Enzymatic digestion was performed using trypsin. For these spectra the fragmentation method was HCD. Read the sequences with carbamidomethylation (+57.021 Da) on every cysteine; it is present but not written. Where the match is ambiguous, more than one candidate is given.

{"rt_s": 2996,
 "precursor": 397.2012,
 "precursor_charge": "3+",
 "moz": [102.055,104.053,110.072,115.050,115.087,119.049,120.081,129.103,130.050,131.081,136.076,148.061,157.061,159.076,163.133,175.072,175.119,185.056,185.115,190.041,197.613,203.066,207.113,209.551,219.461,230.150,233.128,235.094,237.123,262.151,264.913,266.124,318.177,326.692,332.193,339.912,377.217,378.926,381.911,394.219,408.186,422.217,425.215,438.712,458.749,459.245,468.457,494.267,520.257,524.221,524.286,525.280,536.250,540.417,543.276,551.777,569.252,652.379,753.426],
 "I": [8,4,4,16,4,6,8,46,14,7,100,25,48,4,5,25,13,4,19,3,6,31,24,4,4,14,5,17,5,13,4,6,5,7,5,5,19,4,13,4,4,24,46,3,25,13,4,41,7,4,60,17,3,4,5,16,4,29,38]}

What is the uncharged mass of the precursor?
1188.582 Da; that is (m/z − 1.00728) times 3.

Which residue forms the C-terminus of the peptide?
Arginine, i.e. R.

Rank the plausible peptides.
SDAYTKVYSR (confident, 99%)

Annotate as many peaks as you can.
136.08	imm. Y
175.07	a2
175.12	y1
185.06	b2-H2O
203.07	b2
230.15	TK internal
262.15	y2
318.18	y5-NH3^2
326.69	y5^2
377.22	y6^2
408.19	y3-NH3
425.22	y3
458.75	y7^2
494.27	y8^2
524.29	y4
551.78	y9^2
652.38	y5
753.43	y6